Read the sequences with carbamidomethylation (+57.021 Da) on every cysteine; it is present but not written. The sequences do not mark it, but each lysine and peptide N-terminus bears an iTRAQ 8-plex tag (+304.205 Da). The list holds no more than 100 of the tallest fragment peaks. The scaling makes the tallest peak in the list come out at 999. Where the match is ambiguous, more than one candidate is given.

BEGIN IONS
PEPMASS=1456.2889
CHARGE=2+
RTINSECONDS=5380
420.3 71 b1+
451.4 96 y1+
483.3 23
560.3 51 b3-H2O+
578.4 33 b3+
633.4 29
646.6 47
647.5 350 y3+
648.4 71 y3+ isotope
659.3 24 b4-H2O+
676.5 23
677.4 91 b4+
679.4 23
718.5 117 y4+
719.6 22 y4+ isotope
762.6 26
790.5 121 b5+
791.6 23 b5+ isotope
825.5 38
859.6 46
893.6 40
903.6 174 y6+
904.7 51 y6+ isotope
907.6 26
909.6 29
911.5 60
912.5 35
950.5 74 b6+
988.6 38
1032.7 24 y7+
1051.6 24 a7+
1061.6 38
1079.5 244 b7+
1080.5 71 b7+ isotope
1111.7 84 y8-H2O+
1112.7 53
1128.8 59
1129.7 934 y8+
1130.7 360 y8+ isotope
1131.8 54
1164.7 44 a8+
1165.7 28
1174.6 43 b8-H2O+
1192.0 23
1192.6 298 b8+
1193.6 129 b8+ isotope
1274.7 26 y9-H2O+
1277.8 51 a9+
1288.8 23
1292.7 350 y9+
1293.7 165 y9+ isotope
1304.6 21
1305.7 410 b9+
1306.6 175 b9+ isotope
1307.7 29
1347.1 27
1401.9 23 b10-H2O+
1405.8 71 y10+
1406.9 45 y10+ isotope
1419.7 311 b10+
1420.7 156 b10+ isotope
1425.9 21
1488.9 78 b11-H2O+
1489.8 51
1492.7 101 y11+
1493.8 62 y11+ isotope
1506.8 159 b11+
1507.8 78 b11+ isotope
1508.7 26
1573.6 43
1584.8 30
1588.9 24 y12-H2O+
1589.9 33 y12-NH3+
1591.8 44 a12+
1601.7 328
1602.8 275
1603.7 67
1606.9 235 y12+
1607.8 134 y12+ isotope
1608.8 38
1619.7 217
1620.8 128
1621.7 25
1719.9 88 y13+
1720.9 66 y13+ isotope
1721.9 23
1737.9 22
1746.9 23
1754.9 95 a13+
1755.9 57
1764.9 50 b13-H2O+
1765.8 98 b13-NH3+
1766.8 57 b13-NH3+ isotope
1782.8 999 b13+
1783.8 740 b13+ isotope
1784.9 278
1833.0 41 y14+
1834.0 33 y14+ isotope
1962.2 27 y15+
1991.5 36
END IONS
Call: DGTVLCELINSLYPEGQAPVK (confident, 99%)
Molecular formula: C115[13C]14H211N31[15N]2O40S | Calculated monoisotopic mass: 2910.5622 Da | Precursor mass error: +0.4 ppm | Explained intensity: 77% | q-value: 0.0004 | Observed mass: 2910.563 Da | Stretches of unproven order: G2-T3, G16-Q17, P19-V20

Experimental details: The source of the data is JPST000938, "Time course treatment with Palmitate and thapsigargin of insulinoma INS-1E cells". The sample was obtained from Rattus rattus. Recorded for this sample: material: INS-1E insulinoma cells; strain: INS-1E. Protein digestion was performed with trypsin. For these measurements the instrument was LTQ Orbitrap Velos and fragmentation was done by CID. The fragment scans are low resolution (about ±0.5 m/z).